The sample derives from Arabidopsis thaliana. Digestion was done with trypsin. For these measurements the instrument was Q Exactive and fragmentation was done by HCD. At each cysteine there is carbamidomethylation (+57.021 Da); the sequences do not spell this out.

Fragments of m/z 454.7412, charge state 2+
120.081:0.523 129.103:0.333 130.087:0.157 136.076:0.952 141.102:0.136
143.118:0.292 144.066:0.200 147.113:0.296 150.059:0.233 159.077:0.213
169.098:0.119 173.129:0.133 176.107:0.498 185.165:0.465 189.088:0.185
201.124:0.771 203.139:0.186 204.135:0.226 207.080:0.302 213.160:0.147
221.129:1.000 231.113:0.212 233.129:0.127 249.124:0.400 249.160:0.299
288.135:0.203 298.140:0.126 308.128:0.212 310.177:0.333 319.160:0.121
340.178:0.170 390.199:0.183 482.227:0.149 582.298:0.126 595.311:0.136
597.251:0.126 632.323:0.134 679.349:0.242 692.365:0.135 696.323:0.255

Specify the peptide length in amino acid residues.
Peptide length = 8 residues.

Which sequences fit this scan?
VLVDGDYK (high, 99%)

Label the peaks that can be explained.
y1-H2O 129.103
y1-NH3 130.087
immonium Y 136.076
y1 147.113
a2 185.165
b2 213.160
y2 310.177
y4 482.227
y5 597.251
y6 696.323

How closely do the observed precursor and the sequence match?
The calculated value is m/z 454.7398, and the resulting error is +3.0 ppm.

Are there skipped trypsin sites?
No missed cleavages.

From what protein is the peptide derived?
Glutathione S-transferase F10 (GSTF10, P42761), residues 55 to 62 (not unique: other genes encoding it, 1).

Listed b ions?
b2.